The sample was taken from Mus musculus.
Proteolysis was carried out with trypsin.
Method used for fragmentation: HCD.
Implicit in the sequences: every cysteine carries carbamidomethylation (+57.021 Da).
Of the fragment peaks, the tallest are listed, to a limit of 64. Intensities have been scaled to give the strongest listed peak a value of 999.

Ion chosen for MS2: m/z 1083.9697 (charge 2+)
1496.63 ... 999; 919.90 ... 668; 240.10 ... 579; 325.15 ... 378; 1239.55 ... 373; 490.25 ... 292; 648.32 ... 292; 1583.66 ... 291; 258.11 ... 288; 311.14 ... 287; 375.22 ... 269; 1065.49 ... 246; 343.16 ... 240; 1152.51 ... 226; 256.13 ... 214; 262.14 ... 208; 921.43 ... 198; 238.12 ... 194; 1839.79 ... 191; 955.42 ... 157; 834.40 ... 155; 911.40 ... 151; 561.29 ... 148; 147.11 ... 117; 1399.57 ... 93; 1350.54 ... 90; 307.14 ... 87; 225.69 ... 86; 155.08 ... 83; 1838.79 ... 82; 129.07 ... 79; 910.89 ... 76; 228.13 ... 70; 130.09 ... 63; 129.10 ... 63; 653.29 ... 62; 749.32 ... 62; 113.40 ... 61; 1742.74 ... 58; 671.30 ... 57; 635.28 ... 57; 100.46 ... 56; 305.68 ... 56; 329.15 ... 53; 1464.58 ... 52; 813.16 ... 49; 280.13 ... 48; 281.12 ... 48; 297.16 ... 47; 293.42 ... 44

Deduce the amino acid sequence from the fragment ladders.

Neutral precursor mass: 2165.925 Da, from m/z 1083.9697 at charge 2+.

The y series goes from the C-terminus, and its starting value is water plus a proton (19.018):
y1 147.11: +128.09 = K
y2 262.14: +115.03 = D
y3 375.22: +113.08 = L/I
y4 490.25: +115.03 = D
y5 561.29: +71.04 = A
y6 648.32: +87.03 = S
y7 834.40: +186.08 = W
y8 921.43: +87.03 = S
y10 1065.49: +144.06 = possibly G + S
y11 1152.51: +87.02 = S
y12 1239.55: +87.04 = S
y13 1399.57: +160.02 = C(+57.02)
y14 1496.63: +97.06 = P
y15 1583.66: +87.03 = S
y ion 1838.79: +255.13 = unidentified residues
Interval from the last y ion to the full peptide (MH+): 328.14 = unidentified residues

From a start of one proton (1.007), the b ions read from the N-terminal end:
b2 258.11: +257.10 = possibly A + W, or C(+57.02) + P, or E + Q
b3 329.15: +71.04 = A
b ion 671.30: +342.15 = unidentified residues

The steps fix <gap 257.10>A<gap 255.13>SPCSS<gap 144.06>SWSADLDK, where a mass stands for residues that they leave open. Any L could be I.

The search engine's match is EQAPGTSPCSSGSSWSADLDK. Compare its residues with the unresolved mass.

EQ weighs 257.101, for the gap of 257.10.
PGT weighs 255.122, for the gap of 255.13.
GS weighs 144.053, for the gap of 144.06.
The peptide's calculated mass is 2165.917 Da.

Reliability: confident, 99%
Peak labels: 129.10 -> y1-H2O | 130.09 -> y1-NH3 | 147.11 -> y1 | 155.08 -> int PG | 238.12 -> int PGT-H2O | 240.10 -> b2-H2O | 256.13 -> int PGT | 258.11 -> b2 | 262.14 -> y2 | 297.16 -> int QAP | 311.14 -> b3-H2O | 329.15 -> b3 | 343.16 -> int PGTS | 375.22 -> y3 | 490.25 -> y4 | 561.29 -> y5 | 648.32 -> y6 | 653.29 -> b7-H2O | 671.30 -> b7 | 834.40 -> y7 | 910.89 -> y18-H2O++ | 911.40 -> y18-H2O++ iso1 | 919.90 -> y18++ | 921.43 -> y8 | 955.42 -> y19++ | 1065.49 -> y10 | 1152.51 -> y11 | 1239.55 -> y12 | 1399.57 -> y13 | 1496.63 -> y14 | 1583.66 -> y15 | 1838.79 -> y18